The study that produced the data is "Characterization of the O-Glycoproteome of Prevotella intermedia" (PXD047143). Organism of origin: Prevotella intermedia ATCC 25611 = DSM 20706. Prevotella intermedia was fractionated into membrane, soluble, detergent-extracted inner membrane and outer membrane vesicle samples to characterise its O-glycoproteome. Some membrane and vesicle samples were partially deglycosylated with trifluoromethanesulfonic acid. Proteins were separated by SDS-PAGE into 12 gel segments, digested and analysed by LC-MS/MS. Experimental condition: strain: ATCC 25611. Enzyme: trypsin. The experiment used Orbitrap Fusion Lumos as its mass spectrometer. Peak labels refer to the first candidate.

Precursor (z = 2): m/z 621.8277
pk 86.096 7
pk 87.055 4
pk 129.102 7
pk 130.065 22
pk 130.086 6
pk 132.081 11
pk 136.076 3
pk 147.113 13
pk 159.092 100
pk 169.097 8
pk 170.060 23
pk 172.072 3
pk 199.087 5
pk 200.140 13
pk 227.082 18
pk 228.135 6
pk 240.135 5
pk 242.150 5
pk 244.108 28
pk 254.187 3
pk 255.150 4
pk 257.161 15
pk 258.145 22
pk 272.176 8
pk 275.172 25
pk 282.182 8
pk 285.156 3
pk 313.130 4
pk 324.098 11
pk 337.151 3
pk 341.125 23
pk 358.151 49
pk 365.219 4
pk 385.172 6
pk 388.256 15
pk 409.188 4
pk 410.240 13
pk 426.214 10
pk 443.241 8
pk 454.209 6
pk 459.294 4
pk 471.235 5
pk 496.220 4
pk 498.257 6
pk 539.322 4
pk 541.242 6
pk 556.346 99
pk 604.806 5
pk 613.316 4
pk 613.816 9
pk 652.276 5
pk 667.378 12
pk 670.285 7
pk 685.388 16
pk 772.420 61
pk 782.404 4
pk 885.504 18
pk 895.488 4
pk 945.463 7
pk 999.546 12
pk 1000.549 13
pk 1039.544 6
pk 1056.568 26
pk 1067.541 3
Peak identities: L/I immonium 86.096, N immonium 87.055, y1-H2O 129.102, y1-NH3 130.086, y1 147.113, W immonium 159.092, int. PA 169.097, int. GN 172.072, int. NL-CO 200.140, int. NL 228.135, int. IQ 242.150, b2 244.108, y2-H2O 257.161, y2-NH3 258.145, y2 275.172, int. PAI 282.182, int. GNL 285.156, b3-NH3 341.125, b3 358.151, int. SEPA 385.172, y3 388.256, int. PAIQ 410.240, a4 443.241, b4-NH3 454.209, y4 459.294, b4 471.235, y5-NH3 539.322, b5-NH3 541.242, y5 556.346, parent-NH3²⁺ 613.316, y6-H2O 667.378, b6-NH3 670.285, y6 685.388, y7 772.420, y8 885.504, y9 999.546, y9+i 1000.549, y10-NH3 1039.544, y10 1056.568
Best candidate: WGNLSEPAIQK
P(correct): 0.99
Calculated mass: 1241.6404 Da | Mass error: +0.3 ppm | Bond coverage: 10 of 10